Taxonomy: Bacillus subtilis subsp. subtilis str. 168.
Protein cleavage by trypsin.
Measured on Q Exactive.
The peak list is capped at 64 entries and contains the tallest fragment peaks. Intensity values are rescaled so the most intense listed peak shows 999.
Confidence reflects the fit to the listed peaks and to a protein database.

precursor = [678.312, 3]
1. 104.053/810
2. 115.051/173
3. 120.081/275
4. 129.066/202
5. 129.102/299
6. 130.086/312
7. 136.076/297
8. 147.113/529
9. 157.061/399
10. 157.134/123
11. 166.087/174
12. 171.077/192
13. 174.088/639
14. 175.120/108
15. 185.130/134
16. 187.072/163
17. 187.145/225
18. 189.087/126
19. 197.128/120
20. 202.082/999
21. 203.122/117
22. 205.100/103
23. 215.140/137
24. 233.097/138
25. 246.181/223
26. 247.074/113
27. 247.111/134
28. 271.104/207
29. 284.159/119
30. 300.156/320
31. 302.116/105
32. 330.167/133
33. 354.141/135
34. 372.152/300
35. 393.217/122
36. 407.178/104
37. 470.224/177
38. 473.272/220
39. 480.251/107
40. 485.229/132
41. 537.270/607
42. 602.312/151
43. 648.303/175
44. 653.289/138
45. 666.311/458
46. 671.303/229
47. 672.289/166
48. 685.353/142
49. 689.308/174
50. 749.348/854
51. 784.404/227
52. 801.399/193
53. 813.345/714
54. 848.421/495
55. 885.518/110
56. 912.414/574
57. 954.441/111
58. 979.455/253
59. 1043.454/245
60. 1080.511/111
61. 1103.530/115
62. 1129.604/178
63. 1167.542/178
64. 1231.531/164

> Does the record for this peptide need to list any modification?
Yes, the peptide has oxidation on M13 and oxidation on M17.

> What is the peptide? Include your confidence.
1. NSSTIDALSTMVM(ox)EGSM(ox)VK | 0.99

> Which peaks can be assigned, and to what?
104.053 = imm M, 129.102 = y1-H2O, 130.086 = y1-NH3, 147.113 = y1, 157.134 = int AL-CO, 171.077 = int ST-H2O, 174.088 = a2, 185.130 = int AL, 187.072 = int DA, 187.145 = int TI-CO, 189.087 = int ST, 197.128 = int TI-H2O, 202.082 = b2, 205.100 = int TM-CO, 215.140 = int TI, 233.097 = int TM, 246.181 = y2, 247.111 = int VM(ox), 271.104 = b3-H2O, 300.156 = int IDA, 330.167 = int TID, 372.152 = b4-H2O, 393.217 = y3, 407.178 = y7(2+), 473.272 = y5-CH4SO, 480.251 = y4, 485.229 = b5-H2O, 537.270 = y5, 602.312 = y6-CH4SO, 648.303 = y6-H2O, 666.311 = y6, 671.303 = b7-H2O, 672.289 = b7-NH3, 689.308 = b7, 749.348 = y7-CH4SO, 813.345 = y7, 848.421 = y8-CH4SO, 912.414 = y8, 979.455 = y9-CH4SO, 1043.454 = y9, 1080.511 = y10-CH4SO, 1167.542 = y11-CH4SO, 1231.531 = y11

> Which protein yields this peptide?
Glyceraldehyde-3-phosphate dehydrogenase 1 (gapA, P09124), residues 290 to 308.